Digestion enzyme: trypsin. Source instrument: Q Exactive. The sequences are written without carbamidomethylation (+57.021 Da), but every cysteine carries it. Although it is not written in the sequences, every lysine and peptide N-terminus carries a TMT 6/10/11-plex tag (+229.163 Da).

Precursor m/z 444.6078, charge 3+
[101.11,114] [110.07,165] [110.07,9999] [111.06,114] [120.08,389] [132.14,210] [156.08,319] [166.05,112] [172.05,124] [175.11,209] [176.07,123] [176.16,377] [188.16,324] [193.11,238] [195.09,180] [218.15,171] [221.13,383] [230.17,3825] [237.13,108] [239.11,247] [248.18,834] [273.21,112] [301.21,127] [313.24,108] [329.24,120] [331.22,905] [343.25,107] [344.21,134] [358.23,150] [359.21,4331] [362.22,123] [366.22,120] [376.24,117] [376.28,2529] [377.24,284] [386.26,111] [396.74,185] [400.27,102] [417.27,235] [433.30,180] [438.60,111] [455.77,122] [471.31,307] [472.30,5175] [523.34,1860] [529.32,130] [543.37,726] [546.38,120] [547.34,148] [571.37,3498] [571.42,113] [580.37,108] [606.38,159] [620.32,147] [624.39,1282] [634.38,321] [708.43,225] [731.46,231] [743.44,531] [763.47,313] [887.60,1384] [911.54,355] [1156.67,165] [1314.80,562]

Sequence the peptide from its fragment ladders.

Precursor m/z 444.6078, charge 3+, neutral mass 1330.802 Da.

y fragments, read from the C-terminus, starting with one water and one proton (19.018):
y1 376.28: +357.26 = K(+229.16)
y2 523.34: +147.06 = F
y3 624.39: +101.05 = T
Subtracting the last y ion from MH+: 707.42 = residues left unassigned

Starting from a proton (1.007), the b series reads from the N-terminus:
b1 359.21: +358.20 = E with the terminal +229.16
b2 472.30: +113.09 = L/I
b3 571.37: +99.07 = V
b4 708.43: +137.06 = H
From the final b ion to the whole peptide (MH+ minus water): 605.37 = residues left unassigned

Calculated mass 1330.801 Da; matched peptide EIVHTFK. Caveat: nothing in these steps tells L from I.

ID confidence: 0.99
Interpreted peaks:
- 110.07: immonium H
- 120.08: immonium F
- 230.17: cleaved tag
- 237.13: int(VH)
- 239.11: int(HT)
- 331.22: a1
- 359.21: b1
- 376.28: y1
- 438.60: prec-H2O^3+
- 472.30: b2
- 523.34: y2
- 543.37: a3
- 571.37: b3
- 606.38: y3-H2O
- 624.39: y3
- 708.43: b4
- 743.44: y4-H2O